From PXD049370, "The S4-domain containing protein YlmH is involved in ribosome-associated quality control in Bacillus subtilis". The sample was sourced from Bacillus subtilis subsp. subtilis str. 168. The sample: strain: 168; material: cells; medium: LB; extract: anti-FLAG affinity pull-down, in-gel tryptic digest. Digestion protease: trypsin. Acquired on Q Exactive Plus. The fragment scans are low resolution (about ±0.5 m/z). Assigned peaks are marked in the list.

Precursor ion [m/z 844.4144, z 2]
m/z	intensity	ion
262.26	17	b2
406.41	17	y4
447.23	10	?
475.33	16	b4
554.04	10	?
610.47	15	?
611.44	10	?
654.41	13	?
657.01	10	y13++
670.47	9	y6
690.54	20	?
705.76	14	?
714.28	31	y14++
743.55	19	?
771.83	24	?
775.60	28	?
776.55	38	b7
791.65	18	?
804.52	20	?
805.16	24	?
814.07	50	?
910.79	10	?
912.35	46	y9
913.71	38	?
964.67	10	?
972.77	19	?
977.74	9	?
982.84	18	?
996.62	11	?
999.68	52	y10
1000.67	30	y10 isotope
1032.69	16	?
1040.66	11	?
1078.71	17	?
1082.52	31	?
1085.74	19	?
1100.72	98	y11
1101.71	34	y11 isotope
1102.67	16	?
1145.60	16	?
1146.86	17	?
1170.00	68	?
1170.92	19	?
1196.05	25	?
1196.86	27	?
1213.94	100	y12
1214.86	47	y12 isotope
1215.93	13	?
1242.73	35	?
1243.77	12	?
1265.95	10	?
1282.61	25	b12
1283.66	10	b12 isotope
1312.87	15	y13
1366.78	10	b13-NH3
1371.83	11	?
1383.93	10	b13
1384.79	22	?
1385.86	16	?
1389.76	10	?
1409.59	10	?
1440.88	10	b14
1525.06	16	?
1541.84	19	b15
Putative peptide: FNNVLTSNGAEITGTK + a sodium ion in place of a proton (+21.982 Da) (site open) (prob. 90%)
Protein's organism: Bacillus subtilis
Measured neutral mass: 1686.814 Da